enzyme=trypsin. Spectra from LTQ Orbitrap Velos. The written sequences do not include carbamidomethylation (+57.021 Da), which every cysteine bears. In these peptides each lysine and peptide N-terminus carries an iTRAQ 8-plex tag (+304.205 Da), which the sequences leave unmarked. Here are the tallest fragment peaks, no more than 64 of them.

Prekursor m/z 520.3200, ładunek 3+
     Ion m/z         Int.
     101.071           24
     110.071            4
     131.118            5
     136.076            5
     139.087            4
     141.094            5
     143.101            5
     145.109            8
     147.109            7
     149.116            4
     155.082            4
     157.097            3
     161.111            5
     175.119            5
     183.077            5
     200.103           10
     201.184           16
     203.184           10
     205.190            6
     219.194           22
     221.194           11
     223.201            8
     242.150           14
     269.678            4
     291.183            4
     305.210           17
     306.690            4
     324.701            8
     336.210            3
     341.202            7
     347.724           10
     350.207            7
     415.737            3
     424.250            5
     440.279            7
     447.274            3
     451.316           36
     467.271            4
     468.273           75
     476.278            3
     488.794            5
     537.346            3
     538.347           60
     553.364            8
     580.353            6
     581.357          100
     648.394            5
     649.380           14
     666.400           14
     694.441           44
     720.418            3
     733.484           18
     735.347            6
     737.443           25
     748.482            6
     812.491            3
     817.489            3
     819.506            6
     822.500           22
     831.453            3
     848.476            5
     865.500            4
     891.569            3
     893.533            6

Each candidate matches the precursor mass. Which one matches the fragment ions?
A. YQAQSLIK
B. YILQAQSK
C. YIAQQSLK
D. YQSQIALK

Answer: B

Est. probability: 99%
Annotated peaks: 581.36 b2; 468.27 b1; 538.35 y2; 694.44 b3; 451.32 y1; 737.44 y4; 101.07 imm. Q; 822.50 b4; 305.21 cleaved tag; 666.40 y3; 649.38 y3-NH3; 242.15 int(LQ); 200.10 int(QA); 553.36 a2; 324.70 y3-H2O(2+); 440.28 a1; 893.53 b5; 136.08 imm. Y; 848.48 y5-NH3; 424.25 y5-H2O(2+); 648.39 y3-H2O; 865.50 y5; 269.68 y2(2+); 720.42 y4-NH3